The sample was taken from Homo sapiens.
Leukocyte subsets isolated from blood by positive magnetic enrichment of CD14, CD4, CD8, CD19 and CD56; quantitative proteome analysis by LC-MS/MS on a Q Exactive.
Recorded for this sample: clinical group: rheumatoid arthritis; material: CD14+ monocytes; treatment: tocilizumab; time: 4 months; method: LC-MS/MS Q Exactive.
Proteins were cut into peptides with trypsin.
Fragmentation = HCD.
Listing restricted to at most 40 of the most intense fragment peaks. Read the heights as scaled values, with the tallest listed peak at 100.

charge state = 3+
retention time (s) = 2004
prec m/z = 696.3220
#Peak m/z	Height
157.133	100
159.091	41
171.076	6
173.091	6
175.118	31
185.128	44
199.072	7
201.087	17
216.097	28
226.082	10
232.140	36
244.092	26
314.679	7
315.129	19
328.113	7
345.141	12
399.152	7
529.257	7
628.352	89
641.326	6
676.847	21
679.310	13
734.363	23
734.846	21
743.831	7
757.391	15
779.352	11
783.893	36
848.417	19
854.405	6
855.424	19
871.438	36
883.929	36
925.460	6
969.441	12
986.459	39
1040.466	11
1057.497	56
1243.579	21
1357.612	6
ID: ALTNEAENWADNEPNNKR as its M+1 isotope
ID confidence: 0.85
Modifications: none; Molecular formula: C86H132N28O33; Theoretical neutral mass: 2084.9512 Da; Bond coverage: 11 of 17; Measured neutral mass: 2085.944 Da (M+1 peak)
Peak assignments: 157.133 is a2, 159.091 is Imm-W, 173.091 is int. EA-CO, 175.118 is y1, 185.128 is b2, 201.087 is int. EA, 216.097 is int. TN, 226.082 is int. NE-H2O, 244.092 is int. NE, 314.679 is y5++, 315.129 is int. NEA, 345.141 is int. TNE, 529.257 is b5, 628.352 is y5, 679.310 is y11++, 743.831 is y12++, 757.391 is y6, 779.352 is y13++, 854.405 is y7-NH3, 871.438 is y7, 969.441 is y8-NH3, 986.459 is y8, 1040.466 is y9-NH3, 1057.497 is y9, 1243.579 is y10, 1357.612 is y11